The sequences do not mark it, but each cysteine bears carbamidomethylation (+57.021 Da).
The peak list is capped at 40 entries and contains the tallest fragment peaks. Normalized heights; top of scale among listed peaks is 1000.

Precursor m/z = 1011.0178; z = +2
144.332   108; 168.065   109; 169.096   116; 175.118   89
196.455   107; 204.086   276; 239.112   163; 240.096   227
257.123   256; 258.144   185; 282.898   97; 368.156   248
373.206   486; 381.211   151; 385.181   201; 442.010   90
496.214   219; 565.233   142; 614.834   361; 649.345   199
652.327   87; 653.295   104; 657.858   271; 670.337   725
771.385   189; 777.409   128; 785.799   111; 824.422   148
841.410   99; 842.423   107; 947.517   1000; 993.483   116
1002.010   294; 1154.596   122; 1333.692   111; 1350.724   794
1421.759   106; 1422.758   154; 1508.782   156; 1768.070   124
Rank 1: QQQQSAPVAQLATPAEPEK
How sure: 0.99
Mods: none; Calculated mass: 2020.0225 Da; Error: -0.7 ppm; Explained intensity: 58%; Cleavages seen: 10 of 18; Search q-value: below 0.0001; Protein match: Calcium homeostasis endoplasmic reticulum protein (CHERP, A0A671UWP4); Protein positions: 420-438; Order taken from the database: P7-V8, A9-L11, P14-E16, P17-K19
Fragment assignments: 373.206 (y3), 670.337 (y6), 771.385 (y7), 842.423 (y8), 1154.596 (y11), 1350.724 (y13), 1421.759 (y14), 1508.782 (y15), 257.123 (b2), 385.181 (b3), 258.144 (y2-H2O), 652.327 (y6-H2O), 239.112 (b2-H2O), 240.096 (b2-NH3), 368.156 (b3-NH3), 496.214 (b4-NH3), 653.295 (b6-H2O), 1333.692 (b13-H2O), 1002.010 (precursor-H2O 2+), 169.096 (internal AP), 1422.758 (y14 13C)

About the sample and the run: organism=Sparus aurata. Sample conditions: material: skin mucus; treatment: hypoxia. Proteins were digested with trypsin. Measured on Q Exactive.